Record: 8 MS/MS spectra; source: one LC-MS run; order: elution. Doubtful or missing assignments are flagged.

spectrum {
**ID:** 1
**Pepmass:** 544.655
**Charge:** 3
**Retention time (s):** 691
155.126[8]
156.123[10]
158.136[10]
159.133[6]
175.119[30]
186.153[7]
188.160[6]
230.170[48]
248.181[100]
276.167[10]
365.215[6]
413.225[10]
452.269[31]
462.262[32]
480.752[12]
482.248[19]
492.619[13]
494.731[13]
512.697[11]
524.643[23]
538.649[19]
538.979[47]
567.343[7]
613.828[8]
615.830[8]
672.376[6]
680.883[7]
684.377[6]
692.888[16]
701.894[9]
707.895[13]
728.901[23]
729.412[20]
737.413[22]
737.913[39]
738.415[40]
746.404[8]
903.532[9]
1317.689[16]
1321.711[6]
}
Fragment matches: no ion series assigned
Best candidate: not identified

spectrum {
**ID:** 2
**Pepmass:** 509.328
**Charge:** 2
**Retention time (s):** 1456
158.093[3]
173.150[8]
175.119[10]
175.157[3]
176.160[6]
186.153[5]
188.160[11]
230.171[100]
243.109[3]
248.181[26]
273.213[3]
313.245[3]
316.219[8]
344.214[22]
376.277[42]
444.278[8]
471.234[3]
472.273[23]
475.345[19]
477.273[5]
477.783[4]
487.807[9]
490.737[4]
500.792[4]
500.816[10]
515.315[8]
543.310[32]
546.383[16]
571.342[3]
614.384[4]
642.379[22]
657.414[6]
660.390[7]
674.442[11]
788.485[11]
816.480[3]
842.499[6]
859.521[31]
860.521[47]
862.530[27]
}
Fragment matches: no ion series assigned
Best candidate: unknown

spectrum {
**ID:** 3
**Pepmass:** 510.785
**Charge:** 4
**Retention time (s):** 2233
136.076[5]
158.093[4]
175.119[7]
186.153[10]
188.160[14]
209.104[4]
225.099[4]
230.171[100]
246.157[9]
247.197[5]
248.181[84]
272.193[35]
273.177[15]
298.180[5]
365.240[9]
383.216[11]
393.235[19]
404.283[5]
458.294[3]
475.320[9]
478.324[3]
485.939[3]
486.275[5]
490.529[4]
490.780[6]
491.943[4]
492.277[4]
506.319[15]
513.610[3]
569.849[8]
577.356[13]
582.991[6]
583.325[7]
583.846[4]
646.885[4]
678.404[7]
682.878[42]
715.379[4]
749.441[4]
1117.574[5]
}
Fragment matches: no ion series assigned
Best candidate: no peptide assigned

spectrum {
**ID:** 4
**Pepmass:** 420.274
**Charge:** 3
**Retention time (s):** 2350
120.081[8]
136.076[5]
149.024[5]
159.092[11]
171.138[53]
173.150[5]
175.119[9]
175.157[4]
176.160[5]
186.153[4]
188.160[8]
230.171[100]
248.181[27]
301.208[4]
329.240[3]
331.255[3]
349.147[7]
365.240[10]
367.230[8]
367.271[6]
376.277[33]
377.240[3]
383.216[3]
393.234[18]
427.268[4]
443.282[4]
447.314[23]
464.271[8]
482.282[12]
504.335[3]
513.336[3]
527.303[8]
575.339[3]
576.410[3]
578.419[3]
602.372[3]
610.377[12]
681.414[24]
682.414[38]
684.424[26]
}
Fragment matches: no ion series assigned
Best candidate: unidentified

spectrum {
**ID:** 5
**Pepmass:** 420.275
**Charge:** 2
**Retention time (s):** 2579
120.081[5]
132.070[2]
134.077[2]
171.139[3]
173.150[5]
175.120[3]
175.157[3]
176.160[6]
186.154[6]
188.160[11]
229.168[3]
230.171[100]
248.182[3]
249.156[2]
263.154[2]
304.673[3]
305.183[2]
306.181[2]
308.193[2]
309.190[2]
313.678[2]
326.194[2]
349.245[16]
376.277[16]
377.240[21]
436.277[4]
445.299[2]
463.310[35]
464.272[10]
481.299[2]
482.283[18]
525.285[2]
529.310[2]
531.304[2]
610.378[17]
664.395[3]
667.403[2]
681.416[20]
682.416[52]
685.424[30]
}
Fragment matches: no ion series assigned
Best candidate: unidentified

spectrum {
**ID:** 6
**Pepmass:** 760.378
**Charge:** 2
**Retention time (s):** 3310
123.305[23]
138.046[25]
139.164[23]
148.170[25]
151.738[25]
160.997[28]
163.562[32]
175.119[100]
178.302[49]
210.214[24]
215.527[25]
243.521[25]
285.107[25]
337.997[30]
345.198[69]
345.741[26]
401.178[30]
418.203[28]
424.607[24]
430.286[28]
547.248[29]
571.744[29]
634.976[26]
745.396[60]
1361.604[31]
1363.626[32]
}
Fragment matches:
175.12 → y_1
418.20 → y_3
547.25 → y_4
345.20 → b_1
745.40 → b_5
401.18 → y_3-17
430.29 → a_2
Best candidate: [TMT6plex]-DLTGEVEENER
Probability: 0.90
Runners-up: -
Modifications: a TMT 6/10/11-plex tag on the N-terminus; Explained intensity: 40%; Cleavages seen: 5 of 10; Protein match: Synergin gamma (Synrg, Q5SV85); Protein positions: 1108-1118; Species: Mus musculus; Residues the ladder does not order: L2-E5, V6-E7, N9-E10

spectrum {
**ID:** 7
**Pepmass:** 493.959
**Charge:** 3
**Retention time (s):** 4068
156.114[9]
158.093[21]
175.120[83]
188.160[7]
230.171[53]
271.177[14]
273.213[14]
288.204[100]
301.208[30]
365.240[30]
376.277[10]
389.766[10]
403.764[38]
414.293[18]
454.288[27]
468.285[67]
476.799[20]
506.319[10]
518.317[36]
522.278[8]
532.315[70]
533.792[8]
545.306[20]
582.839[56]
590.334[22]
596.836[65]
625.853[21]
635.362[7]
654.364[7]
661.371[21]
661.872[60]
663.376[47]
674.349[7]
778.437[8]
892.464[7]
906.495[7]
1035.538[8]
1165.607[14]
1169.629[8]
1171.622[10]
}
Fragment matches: no ion series assigned
Best candidate: unidentified

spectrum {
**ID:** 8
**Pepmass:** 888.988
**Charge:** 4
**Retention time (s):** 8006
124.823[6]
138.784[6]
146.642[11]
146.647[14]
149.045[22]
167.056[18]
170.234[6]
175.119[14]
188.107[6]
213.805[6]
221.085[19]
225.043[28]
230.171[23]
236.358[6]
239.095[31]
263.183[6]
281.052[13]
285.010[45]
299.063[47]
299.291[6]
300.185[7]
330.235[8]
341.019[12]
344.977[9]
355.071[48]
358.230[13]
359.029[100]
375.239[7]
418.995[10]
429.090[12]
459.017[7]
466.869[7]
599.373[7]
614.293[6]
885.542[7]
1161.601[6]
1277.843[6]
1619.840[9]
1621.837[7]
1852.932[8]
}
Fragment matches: no ion series assigned
Best candidate: none found

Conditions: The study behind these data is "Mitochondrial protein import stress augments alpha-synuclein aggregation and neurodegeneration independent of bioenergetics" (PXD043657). The sample comes from Mus musculus. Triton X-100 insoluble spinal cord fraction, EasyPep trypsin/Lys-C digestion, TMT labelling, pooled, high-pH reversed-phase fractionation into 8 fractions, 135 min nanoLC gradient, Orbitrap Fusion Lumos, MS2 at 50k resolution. The sample: material: spinal cord, Triton X-100 insoluble fraction; extract: 0.5% Triton X-100 insoluble fraction. Digestion of the proteins employed trypsin. The instrument used was Orbitrap Fusion Lumos.